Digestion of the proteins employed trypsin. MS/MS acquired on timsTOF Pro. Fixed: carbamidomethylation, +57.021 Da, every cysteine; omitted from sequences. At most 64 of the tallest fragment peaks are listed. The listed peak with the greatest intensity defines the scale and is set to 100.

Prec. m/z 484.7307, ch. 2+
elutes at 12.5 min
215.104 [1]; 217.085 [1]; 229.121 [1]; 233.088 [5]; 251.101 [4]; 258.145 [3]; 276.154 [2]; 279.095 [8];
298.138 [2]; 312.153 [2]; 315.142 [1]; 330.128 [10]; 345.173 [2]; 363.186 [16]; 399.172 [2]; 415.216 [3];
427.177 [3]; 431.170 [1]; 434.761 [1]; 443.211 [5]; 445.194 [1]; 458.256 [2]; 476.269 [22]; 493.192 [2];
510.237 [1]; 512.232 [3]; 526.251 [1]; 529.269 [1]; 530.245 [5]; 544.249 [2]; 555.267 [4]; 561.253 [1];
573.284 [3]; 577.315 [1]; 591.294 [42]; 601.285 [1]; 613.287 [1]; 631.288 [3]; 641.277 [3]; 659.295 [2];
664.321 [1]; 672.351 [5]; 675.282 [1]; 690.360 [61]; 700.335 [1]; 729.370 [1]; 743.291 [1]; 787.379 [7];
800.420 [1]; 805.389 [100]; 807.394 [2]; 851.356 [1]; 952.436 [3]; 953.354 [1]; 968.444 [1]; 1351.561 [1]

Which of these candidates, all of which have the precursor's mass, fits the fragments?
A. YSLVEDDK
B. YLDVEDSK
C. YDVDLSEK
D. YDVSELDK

Best fit: C

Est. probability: 0.99
Peak labels:
805.389 → y7
690.360 → y6
591.294 → y5
476.269 → y4
363.186 → y3
330.128 → internal-DVD
279.095 → b2
787.379 → y7-H2O
443.211 → internal-DVDL
672.351 → y6-H2O
251.101 → a2
573.284 → y5-H2O
258.145 → y2-H2O
415.216 → internal-VDLS
458.256 → y4-H2O
493.192 → b4
276.154 → y2
345.173 → y3-H2O
445.194 → internal-DLSE